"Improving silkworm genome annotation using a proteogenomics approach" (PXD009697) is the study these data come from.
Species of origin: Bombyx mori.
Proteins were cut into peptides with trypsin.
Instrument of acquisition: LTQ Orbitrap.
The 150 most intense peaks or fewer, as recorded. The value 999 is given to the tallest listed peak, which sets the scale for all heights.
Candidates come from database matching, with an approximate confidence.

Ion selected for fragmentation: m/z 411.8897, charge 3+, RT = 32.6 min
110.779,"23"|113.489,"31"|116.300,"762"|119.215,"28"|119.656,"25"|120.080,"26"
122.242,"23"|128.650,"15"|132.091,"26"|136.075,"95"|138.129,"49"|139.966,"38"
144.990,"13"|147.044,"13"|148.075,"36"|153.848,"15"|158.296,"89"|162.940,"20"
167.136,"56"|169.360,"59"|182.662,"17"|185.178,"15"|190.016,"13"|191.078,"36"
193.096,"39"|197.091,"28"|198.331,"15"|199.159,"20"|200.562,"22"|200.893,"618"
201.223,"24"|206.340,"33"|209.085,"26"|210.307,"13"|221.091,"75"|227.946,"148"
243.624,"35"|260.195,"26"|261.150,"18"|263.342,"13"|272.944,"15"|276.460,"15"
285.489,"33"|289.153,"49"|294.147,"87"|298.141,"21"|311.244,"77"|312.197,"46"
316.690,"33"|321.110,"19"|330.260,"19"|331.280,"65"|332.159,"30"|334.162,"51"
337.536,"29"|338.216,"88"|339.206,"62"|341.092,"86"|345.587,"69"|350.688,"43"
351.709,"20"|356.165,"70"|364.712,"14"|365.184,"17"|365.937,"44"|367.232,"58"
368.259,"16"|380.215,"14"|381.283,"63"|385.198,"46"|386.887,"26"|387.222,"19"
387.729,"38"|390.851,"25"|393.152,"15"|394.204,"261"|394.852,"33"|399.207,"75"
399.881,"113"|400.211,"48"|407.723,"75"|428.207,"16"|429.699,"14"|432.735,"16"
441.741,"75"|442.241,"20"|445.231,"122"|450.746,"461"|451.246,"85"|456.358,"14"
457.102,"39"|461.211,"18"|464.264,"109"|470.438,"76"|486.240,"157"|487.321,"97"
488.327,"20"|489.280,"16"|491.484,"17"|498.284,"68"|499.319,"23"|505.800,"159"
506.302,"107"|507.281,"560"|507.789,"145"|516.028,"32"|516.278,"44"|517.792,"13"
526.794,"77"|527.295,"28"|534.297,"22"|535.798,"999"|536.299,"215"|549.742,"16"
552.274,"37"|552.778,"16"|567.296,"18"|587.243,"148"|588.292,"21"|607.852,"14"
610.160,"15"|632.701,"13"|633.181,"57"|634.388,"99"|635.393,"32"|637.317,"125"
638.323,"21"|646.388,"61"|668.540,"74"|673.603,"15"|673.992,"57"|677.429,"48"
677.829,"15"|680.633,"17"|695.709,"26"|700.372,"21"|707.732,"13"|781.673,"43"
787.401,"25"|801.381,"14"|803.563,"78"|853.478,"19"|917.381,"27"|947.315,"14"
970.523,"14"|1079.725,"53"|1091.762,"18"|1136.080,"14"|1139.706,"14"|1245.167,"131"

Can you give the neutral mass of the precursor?
1232.647 Da, calculated as (m/z − 1.00728) × 3.

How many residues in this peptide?
The peptide has 11 residues.

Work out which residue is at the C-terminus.
R, arginine.

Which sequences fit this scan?
YGLLSLTSSHR
Confidence: 99%
Alternatives: none

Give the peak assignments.
136.08: Imm-Y; 193.10: a2+; 221.09: b2+; 243.62: y4++; 294.15: y5++; 350.69: y6++; 385.20: y7-H2O++; 394.20: y7++; 399.21: y3+; 441.74: y8-H2O++; 442.24: y8-H2O++ isotope; 450.75: y8++; 451.25: y8++ isotope; 486.24: y4+; 498.28: y9-H2O++; 516.28: b5-H2O+; 526.79: y10-H2O++; 527.30: y10-H2O++ isotope; 535.80: y10++; 536.30: y10++ isotope; 700.37: y6+; 787.40: y7+